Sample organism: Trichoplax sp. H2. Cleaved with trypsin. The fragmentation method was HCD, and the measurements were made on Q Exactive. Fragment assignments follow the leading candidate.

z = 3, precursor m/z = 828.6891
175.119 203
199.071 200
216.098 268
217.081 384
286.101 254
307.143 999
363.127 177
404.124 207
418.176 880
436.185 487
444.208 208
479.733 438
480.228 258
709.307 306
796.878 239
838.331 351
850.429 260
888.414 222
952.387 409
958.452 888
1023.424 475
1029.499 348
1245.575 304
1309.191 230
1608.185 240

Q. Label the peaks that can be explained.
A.
307.143 y2
436.185 y3
709.307 y5
838.331 y6
952.387 y7
1023.424 y8
444.208 b7^2
958.452 b8
479.733 b8^2
1029.499 b9
1245.575 b11
418.176 y3-H2O
199.071 int TD-H2O
217.081 int TD
404.124 int NEC(+57.02)

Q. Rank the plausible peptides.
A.
#1 FNDRPWAAATDSEANEC(+57.02)IEC(+57.02)K (prob. 99%)

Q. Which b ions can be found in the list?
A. b7, b8, b9 and b11.